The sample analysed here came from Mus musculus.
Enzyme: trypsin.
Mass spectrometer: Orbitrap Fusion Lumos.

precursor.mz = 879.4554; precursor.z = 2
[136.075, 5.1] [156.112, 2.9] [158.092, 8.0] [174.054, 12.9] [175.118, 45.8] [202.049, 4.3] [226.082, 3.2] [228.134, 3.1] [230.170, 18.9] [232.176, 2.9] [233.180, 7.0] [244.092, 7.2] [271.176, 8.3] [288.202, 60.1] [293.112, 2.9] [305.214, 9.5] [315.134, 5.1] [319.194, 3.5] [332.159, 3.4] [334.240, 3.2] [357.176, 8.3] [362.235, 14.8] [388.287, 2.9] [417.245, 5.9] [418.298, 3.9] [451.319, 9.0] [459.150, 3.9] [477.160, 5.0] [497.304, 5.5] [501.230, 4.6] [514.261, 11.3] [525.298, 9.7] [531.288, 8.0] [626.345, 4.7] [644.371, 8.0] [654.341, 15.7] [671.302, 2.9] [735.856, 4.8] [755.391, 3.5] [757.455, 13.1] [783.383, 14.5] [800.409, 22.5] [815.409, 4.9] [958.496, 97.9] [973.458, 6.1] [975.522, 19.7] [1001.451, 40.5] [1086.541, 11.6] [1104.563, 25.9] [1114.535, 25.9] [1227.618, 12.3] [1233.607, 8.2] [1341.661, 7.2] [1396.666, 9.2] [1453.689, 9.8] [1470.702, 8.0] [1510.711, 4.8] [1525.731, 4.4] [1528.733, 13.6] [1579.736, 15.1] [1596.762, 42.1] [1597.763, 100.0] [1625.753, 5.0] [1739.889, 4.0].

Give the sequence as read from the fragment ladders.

For precursor m/z 879.4554 and charge 2+: neutral mass 1756.896 Da.

With water plus a proton (19.018) as the starting point, the y ladder from the C-terminus reads:
y1 175.118: +156.100 = R
y2 288.202: +113.084 = L/I
y3 417.245: +129.043 = E
y4 531.288: +114.043 = N
y5 644.371: +113.083 = L/I
y6 757.455: +113.084 = L/I
y(n) 975.522: +218.067 = a gap (could be A + M(+15.99), or M + S, in either order)
y(n) 1104.563: +129.041 = E
y(n) 1233.607: +129.044 = E
y(n) 1396.666: +163.059 = Y
How far from the last y ion to MH+? 361.24 = G with the terminal +304.21

b series from the N-terminal end, starting value H+ (1.007):
b1 362.235: +361.228 = G with the terminal +304.21
b2 525.298: +163.063 = Y
b3 654.341: +129.043 = E
b4 783.383: +129.042 = E
b(n) 1001.451: +218.068 = a gap (could be A + M(+15.99), or M + S, in either order)
b(n) 1114.535: +113.084 = L/I
b(n) 1227.618: +113.083 = L/I
b(n) 1341.661: +114.043 = N
b(n) 1470.702: +129.041 = E
From the final b ion to the full peptide (MH+, water subtracted): 269.19 = a gap (could be L/I + R, in either order)

Together the steps give (tmtpro)-GYEE<gap 218.068>LLNELR, with each open stretch written as its mass. Each L may be isoleucine.

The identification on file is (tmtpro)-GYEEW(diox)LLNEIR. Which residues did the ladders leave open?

218.068 = W(diox) (calculated 218.069)
The peptide's calculated mass is 1756.896 Da.

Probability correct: 90%
Peak identities:
  136.08 immonium Y
  158.09 y1-NH3
  175.12 y1
  226.08 internal NE-H2O
  228.13 internal LN
  244.09 internal NE
  271.18 y2-NH3
  288.20 y2
  293.11 internal YE
  305.21 intact tag
  332.16 internal W(diox)L
  334.24 a1
  357.18 internal LNE
  362.24 b1
  417.25 y3
  459.15 internal EEW(diox)-H2O
  477.16 internal EEW(diox)
  497.30 a2
  514.26 y4-NH3
  525.30 b2
  531.29 y4
  626.35 a3
  644.37 y5
  654.34 b3
  755.39 a4
  757.46 y6
  783.38 b4
  958.50 y7-NH3
  973.46 a5
  975.52 y7
  1001.45 b5
  1086.54 a6
  1104.56 y8
  1114.54 b6
  1227.62 b7
  1233.61 y9
  1341.66 b8
  1396.67 y10
  1453.69 b9-NH3
  1470.70 b9